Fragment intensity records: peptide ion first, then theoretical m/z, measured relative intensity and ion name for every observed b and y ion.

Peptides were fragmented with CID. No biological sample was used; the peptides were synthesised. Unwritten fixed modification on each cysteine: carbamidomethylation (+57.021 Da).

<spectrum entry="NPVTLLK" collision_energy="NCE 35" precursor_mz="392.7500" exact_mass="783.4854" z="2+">
<mass_to_charge>335.729 573.397 474.329 212.103 260.197 670.450 311.171 147.113 638.387 373.281 287.202 412.219 525.303</mass_to_charge>
<i>1.00 0.26 0.21 0.10 0.09 0.08 0.08 0.07 0.06 0.05 0.02 0.02 0.02</i>
<annotation>"y6^2" "y5" "y4" "b2" "y2" "y6" "b3" "y1" "b6" "y3" "y5^2" "b4" "b5"</annotation>
</spectrum>

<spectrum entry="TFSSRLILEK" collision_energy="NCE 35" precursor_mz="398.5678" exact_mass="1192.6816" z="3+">
<mass_to_charge>473.290 249.123 389.239 546.824 429.774 147.113 502.324 524.295 346.690 336.155 692.373 290.148 579.289 459.774 276.155 805.457 308.207 195.123 615.408 423.187 403.232 918.541</mass_to_charge>
<i>1.00 0.10 0.06 0.05 0.02 0.01 0.01 0.01 0.01 0.01 0.01 0.01 0.01 0.01 0.01 0.01 0.01 0.01 0.01 0.01 0.01 0.01</i>
<annotation>"y8^2" "b2" "y3" "y9^2" "y7^2" "y1" "y4" "b9^2" "b6^2" "b3" "b6" "b5^2" "b5" "b8^2" "y2" "b7" "y5^2" "y3^2" "y5" "b4" "b7^2" "b8"</annotation>
</spectrum>

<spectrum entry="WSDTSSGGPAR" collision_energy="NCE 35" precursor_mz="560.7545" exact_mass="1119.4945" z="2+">
<mass_to_charge>847.390 457.252 544.284 631.316 400.230 732.363 934.422 343.209 274.119 490.193 389.146 577.225 246.156 664.257 175.119 946.390 229.130 721.279 778.300 424.199 366.685 467.715 875.353 316.162</mass_to_charge>
<i>1.00 0.96 0.89 0.69 0.47 0.43 0.33 0.29 0.29 0.23 0.15 0.10 0.10 0.09 0.08 0.07 0.05 0.04 0.04 0.02 0.01 0.01 0.01 0.01</i>
<annotation>"y9" "y5" "y6" "y7" "y4" "y8" "y10" "y3" "b2" "b4" "b3" "b5" "y2" "b6" "y1" "b10" "y5^2" "b7" "b8" "y9^2" "y8^2" "y10^2" "b9" "y7^2"</annotation>
</spectrum>